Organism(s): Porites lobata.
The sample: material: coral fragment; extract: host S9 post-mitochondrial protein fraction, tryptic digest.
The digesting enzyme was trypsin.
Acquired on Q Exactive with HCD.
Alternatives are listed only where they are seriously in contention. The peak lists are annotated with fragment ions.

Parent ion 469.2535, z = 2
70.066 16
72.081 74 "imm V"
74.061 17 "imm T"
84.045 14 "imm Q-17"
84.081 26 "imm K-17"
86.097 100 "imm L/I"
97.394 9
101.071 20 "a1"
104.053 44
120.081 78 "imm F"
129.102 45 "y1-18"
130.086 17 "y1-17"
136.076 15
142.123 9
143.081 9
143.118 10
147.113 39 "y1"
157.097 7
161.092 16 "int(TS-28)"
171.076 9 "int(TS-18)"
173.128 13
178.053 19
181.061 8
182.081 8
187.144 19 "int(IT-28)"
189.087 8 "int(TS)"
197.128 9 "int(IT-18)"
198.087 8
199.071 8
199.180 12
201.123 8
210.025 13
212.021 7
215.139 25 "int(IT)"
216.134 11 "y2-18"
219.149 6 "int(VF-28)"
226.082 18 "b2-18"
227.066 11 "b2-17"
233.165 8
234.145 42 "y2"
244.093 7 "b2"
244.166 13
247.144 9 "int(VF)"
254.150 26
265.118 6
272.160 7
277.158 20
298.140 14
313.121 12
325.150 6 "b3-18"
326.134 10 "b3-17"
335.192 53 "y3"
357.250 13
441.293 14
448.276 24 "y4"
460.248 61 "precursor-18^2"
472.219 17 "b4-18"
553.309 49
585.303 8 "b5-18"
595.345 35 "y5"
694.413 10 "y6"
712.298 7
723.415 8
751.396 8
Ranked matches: {"QDVFITSK": "99%"}
Mods: none
Theoretical neutral mass: 936.4916 Da
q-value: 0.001
Measured neutral mass: 936.492 Da